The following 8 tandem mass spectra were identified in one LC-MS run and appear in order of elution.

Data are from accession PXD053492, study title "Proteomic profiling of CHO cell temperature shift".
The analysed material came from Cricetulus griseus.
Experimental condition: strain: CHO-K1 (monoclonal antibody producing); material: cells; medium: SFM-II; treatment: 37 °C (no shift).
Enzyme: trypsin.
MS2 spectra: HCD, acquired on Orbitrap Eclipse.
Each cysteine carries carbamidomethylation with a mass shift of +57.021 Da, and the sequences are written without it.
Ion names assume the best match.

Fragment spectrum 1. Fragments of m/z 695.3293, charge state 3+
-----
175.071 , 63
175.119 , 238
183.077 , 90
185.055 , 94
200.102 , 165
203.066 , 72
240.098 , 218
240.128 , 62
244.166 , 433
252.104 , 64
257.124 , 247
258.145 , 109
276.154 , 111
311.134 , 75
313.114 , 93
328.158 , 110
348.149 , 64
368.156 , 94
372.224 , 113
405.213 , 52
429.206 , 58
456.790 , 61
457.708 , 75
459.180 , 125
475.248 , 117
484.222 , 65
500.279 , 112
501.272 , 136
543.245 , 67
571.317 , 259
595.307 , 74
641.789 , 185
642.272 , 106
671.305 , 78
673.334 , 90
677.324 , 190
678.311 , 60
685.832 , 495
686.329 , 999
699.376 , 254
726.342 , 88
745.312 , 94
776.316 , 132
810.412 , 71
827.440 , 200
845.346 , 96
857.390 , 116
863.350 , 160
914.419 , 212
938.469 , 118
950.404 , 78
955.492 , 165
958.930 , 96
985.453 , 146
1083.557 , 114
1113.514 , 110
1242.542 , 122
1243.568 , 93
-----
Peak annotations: 244.166 (y2), 372.224 (y3), 500.279 (y4), 571.317 (y5), 699.376 (y6), 827.440 (y7), 955.492 (y8), 1083.557 (y9), 203.066 (b2), 459.180 (b4), 745.312 (b7), 810.412 (y7-17), 938.469 (y8-17), 185.055 (b2-18), 313.114 (b3-18), 175.071 (a2)
Leading candidate: DSQQSAQQQQQQQAQQPK
ID confidence: 0.99
Competing matches: nothing close
Probably mixed in: QREEEIEAQEK, 2+, precursor 694.84. Ions: 276.154 (y2), 475.248 (y4), 914.419 (b7), 985.453 (b8), 1113.514 (b9)

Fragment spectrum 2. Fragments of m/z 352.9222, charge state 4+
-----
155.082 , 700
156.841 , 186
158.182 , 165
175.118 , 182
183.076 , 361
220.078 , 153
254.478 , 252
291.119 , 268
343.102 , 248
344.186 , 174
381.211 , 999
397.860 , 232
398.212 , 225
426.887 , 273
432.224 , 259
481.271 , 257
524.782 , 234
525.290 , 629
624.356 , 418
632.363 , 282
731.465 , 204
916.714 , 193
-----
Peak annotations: 175.118 (y1), 525.290 (y4), 624.356 (y5), 381.211 (y6^2), 254.478 (y6^3), 481.271 (y8^2), 524.782 (y9^2), 183.076 (b2-18), 343.102 (b3-18)
Leading candidate: EACSSIHVNHVR
ID confidence: 0.99
Competing matches: nothing close

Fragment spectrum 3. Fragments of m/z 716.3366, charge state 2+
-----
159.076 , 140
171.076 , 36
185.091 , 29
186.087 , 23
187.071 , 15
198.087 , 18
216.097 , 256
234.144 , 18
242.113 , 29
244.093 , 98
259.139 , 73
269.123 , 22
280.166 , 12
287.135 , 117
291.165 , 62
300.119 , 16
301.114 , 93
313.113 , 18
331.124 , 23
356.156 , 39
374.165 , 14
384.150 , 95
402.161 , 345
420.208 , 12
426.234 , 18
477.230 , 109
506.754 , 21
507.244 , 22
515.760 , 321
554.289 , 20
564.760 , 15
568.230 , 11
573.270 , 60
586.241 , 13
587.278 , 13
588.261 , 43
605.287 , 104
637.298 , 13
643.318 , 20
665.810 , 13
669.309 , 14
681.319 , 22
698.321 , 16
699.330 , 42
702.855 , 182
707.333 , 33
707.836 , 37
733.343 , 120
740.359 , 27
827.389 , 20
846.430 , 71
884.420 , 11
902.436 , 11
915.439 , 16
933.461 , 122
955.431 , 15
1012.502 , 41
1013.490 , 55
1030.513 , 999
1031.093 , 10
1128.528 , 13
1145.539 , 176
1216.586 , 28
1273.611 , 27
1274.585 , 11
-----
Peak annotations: 234.144 (y2), 291.165 (y3), 420.208 (y4), 477.230 (y5), 605.287 (y6), 733.343 (y7), 846.430 (y8), 933.461 (y9), 1030.513 (y10), 515.760 (y10^2), 1145.539 (y11), 573.270 (y11^2), 1216.586 (y12), 637.298 (y13^2), 665.810 (y14^2), 159.076 (b2), 216.097 (b3), 287.135 (b4), 402.161 (b5), 586.241 (b7), 699.330 (b8), 827.389 (b9), 587.278 (y6-18), 588.261 (y6-17), 1012.502 (y10-18), 1013.490 (y10-17), 506.754 (y10-18^2), 507.244 (y10-17^2), 564.760 (y11-17^2), 198.087 (b3-18), 269.123 (b4-18), 384.150 (b5-18), 568.230 (b7-18), 681.319 (b8-18), 259.139 (a4), 374.165 (a5), 707.333 (precursor-18^2), 185.091 (int PS), 186.087 (int QG), 187.071 (int AD), 244.093 (int GAD), 300.119 (int DPS), 301.114 (int GGAD), 331.124 (int GEGS), 426.234 (int PSLQ), 554.289 (int PSLQQ), 707.836 (precursor-18^2 isotope)
Leading candidate: TGGADPSLQQGEGSK
ID confidence: 0.99
Competing matches: nothing close

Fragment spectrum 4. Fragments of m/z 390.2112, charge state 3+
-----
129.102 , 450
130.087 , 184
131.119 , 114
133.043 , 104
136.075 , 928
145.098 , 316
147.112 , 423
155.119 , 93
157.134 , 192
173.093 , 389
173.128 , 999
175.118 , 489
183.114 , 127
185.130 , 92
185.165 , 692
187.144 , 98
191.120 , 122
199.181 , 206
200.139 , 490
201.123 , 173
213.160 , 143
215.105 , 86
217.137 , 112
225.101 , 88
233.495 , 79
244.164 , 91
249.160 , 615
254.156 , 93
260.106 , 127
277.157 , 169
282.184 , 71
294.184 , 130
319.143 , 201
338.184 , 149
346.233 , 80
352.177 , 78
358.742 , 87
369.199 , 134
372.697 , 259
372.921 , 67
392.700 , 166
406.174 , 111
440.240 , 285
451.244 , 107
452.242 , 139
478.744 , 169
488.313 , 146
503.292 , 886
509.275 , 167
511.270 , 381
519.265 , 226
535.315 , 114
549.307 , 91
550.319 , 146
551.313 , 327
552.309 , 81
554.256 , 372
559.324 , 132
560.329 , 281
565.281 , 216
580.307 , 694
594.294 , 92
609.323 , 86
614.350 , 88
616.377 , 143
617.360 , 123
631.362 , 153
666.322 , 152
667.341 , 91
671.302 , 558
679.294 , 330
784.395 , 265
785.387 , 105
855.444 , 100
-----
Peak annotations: 175.118 (y1), 369.199 (y3), 440.240 (y4), 511.270 (y5), 671.302 (y6), 784.395 (y7), 392.700 (y7^2), 478.744 (y9^2), 213.160 (b2), 352.177 (y3-17), 519.265 (y10-18^2), 185.165 (a2), 133.043 (imm(C(cam)))
Leading candidate: LVTALCAAGHR
ID confidence: 0.99
Competing matches: nothing close

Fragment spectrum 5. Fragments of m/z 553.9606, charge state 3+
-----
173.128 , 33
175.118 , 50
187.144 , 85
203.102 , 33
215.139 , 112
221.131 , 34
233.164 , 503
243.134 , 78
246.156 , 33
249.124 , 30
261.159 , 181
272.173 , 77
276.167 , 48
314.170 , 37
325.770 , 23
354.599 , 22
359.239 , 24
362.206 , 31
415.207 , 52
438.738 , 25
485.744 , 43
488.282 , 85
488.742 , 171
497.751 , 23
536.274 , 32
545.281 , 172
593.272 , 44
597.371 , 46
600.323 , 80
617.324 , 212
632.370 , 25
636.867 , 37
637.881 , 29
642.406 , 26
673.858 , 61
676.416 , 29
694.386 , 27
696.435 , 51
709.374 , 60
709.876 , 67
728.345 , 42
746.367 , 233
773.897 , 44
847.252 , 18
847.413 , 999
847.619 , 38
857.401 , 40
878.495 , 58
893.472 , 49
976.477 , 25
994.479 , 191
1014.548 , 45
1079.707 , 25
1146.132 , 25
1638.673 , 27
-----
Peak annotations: 175.118 (y1), 272.173 (y2), 642.406 (y5), 1014.548 (y9), 600.323 (y11^2), 673.858 (y12^2), 709.374 (y13^2), 773.897 (y14^2), 243.134 (b2), 314.170 (b3), 215.139 (a2), 709.876 (y13^2 isotope)
Leading candidate: LEAFGQGESVLKEPR
ID confidence: 0.90
Competing matches: nothing close
Probably mixed in: LFTEEELAR, 2+, precursor 554.29. Ions: 246.156 (y2), 261.159 (b2), 359.239 (y3), 362.206 (b3), 488.282 (y4), 617.324 (y5), 746.367 (y6), 847.413 (y7), 994.479 (y8)

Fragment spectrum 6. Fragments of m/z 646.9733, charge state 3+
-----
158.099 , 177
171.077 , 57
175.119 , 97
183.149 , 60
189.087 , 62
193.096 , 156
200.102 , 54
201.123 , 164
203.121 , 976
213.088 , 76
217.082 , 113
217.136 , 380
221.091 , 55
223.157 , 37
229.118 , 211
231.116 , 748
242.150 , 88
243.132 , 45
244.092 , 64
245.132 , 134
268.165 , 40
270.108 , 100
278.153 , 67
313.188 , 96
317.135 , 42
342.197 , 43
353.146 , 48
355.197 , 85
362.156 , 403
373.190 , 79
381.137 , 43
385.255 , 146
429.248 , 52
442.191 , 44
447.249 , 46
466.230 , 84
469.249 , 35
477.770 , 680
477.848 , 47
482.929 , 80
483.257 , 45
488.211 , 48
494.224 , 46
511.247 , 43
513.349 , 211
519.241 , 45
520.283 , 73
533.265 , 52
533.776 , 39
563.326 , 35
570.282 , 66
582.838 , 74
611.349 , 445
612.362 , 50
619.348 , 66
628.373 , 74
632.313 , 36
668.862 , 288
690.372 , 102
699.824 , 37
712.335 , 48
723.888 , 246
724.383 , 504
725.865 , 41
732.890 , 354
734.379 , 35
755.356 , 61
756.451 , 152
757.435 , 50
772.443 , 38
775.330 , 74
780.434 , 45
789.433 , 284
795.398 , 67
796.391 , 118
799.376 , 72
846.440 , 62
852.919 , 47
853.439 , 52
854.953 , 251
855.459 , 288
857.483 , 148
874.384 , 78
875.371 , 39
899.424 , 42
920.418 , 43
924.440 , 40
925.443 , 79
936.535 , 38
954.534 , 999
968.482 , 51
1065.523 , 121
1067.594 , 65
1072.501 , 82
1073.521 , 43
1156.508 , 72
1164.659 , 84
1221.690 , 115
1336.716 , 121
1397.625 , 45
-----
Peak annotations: 278.153 (y2), 520.283 (y4), 619.348 (y5), 690.372 (y6), 853.439 (y7), 968.482 (y8), 1065.523 (y9), 533.265 (y9^2), 217.082 (b2), 874.384 (b8), 852.919 (y15-18^2), 189.087 (a2)
Leading candidate: TDEEGKDVPDYAVLEMK
ID confidence: 0.90
Competing matches: nothing close

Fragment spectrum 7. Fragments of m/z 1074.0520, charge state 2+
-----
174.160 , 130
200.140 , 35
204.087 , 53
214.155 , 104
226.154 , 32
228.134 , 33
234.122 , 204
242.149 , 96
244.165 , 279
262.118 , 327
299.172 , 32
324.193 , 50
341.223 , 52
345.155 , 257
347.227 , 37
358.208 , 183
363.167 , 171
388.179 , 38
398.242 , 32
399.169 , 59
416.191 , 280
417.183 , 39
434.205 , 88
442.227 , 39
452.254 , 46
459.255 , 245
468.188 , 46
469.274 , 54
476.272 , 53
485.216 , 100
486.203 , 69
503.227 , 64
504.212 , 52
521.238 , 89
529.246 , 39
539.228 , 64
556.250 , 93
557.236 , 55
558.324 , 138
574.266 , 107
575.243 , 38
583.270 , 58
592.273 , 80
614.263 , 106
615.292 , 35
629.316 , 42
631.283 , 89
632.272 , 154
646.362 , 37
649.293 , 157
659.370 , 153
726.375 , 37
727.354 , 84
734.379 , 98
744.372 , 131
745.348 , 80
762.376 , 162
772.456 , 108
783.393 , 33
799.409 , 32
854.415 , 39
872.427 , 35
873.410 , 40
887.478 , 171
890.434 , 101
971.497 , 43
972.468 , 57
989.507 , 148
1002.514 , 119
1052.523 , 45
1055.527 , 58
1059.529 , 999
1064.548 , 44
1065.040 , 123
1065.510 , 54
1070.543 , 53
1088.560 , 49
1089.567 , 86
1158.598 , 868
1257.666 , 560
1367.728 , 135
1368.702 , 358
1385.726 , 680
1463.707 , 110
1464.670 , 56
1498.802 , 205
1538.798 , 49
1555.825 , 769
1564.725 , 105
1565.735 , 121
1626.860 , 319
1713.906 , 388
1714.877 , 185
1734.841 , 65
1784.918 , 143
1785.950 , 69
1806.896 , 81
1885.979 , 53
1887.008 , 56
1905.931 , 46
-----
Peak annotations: 244.165 (y2), 358.208 (y3), 459.255 (y4), 558.324 (y5), 659.370 (y6), 772.456 (y7), 887.478 (y8), 1002.514 (y9), 1059.529 (y10), 1158.598 (y11), 1257.666 (y12), 1385.726 (y13), 1498.802 (y14), 1555.825 (y15), 1626.860 (y16), 1713.906 (y17), 1784.918 (y18), 1885.979 (y19), 262.118 (b2), 363.167 (b3), 434.205 (b4), 521.238 (b5), 592.273 (b6), 649.293 (b7), 762.376 (b8), 890.434 (b9), 989.507 (b10), 1088.560 (b11), 226.154 (y2-18), 442.227 (y4-17), 1367.728 (y13-18), 1368.702 (y13-17), 1538.798 (y15-17), 345.155 (b3-18), 416.191 (b4-18), 503.227 (b5-18), 504.212 (b5-17), 574.266 (b6-18), 575.243 (b6-17), 631.283 (b7-18), 632.272 (b7-17), 744.372 (b8-18), 745.348 (b8-17), 872.427 (b9-18), 873.410 (b9-17), 971.497 (b10-18), 972.468 (b10-17), 234.122 (a2), 734.379 (a8), 1065.040 (precursor-18^2), 200.140 (int QV-28), 214.155 (int IQ-28), 228.134 (int QV), 242.149 (int IQ), 299.172 (int GIQ), 398.242 (int GIQV)
Leading candidate: NFTASAGIQVVGDDLTVTNPK
ID confidence: 0.99
Competing matches: nothing close

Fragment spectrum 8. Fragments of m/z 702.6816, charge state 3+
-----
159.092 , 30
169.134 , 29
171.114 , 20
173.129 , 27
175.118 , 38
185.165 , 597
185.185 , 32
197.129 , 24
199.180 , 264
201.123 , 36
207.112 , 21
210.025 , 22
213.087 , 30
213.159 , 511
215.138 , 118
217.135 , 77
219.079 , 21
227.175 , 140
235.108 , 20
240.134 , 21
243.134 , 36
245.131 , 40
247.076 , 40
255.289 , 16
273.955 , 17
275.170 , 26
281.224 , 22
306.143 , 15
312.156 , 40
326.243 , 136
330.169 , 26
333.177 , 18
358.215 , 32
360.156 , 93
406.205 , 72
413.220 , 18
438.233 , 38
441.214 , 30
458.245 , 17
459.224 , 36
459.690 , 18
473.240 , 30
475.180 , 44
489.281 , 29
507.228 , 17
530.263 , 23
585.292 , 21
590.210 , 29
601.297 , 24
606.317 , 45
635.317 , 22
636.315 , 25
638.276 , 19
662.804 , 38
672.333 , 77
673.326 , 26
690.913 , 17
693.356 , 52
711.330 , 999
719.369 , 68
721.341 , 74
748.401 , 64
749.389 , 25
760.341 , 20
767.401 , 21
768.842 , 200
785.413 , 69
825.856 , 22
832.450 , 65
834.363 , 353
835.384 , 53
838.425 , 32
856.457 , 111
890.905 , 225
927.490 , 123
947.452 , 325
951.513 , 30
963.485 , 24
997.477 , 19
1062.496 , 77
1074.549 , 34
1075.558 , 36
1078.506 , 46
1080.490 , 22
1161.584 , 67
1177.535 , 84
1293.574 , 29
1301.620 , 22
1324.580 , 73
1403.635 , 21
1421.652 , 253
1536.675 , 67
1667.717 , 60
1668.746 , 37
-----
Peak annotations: 333.177 (y3), 489.281 (y4), 719.369 (y6), 832.450 (y7), 1062.496 (y9), 1177.535 (y10), 662.804 (y11^2), 1421.652 (y12), 711.330 (y12^2), 1536.675 (y13), 768.842 (y13^2), 1667.717 (y14), 834.363 (y14^2), 890.905 (y15^2), 947.452 (y16^2), 213.159 (b2), 326.243 (b3), 601.297 (y5-17), 1403.635 (y12-18), 825.856 (y14-17^2), 185.165 (a2), 197.129 (int LT-18), 199.180 (int II-28), 213.087 (int DP), 215.138 (int LT), 217.135 (int IM-28), 219.079 (int MD-28), 227.175 (int II), 245.131 (int IM), 247.076 (int MD), 358.215 (int IIM), 360.156 (int IMD), 473.240 (int IIMD), 475.180 (int DPFD), 590.210 (int PFDDD)
Leading candidate: IVIIMDPFDDDLTERGEK
ID confidence: 0.99
Competing matches: nothing close
Probably mixed in: ELSFAALSFYQK, 2+, precursor 702.36. Ions: 243.134 (b2), 275.170 (y2), 438.233 (y3), 672.333 (y5), 785.413 (y6), 856.457 (y7), 927.490 (y8), 1161.584 (y10)